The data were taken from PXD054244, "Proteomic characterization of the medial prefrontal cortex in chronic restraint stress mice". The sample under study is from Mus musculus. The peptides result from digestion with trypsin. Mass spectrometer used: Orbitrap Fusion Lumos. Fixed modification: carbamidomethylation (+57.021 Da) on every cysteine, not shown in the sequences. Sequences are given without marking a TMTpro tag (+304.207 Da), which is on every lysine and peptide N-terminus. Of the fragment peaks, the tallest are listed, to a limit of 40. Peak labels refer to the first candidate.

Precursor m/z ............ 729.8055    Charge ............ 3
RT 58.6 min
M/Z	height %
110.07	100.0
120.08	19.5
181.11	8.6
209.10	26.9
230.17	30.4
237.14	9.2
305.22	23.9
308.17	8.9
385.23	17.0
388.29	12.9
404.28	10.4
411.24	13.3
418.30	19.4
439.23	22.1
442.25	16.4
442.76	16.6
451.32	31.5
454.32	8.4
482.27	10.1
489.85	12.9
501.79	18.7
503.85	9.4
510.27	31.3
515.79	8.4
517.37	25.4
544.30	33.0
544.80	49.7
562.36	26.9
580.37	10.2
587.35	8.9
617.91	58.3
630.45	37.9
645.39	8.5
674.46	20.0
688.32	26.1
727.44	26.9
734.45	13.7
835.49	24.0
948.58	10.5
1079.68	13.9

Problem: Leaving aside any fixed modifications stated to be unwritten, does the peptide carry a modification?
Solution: No, none.

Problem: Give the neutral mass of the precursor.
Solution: Taking the proton mass 1.00728 off the m/z and then multiplying by 3 gives 2186.395 Da.

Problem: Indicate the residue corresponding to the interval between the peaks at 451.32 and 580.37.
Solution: The step is 129.05; glutamate (E) has residue mass 129.04 and matches it.

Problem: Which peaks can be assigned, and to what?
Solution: [(120.08, "imm F"), (305.22, "whole tag"), (418.30, "b(1)"), (451.32, "y(1)"), (454.32, "b(3)++"), (503.85, "b(4)++"), (562.36, "y(2)-H2O"), (580.37, "y(2)"), (617.91, "b(6)++"), (674.46, "b(7)++"), (727.44, "y(3)")]

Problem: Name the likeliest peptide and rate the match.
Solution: LKGVIDLIFEK 99%

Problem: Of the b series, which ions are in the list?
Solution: b1, b3, b4, b6 and b7.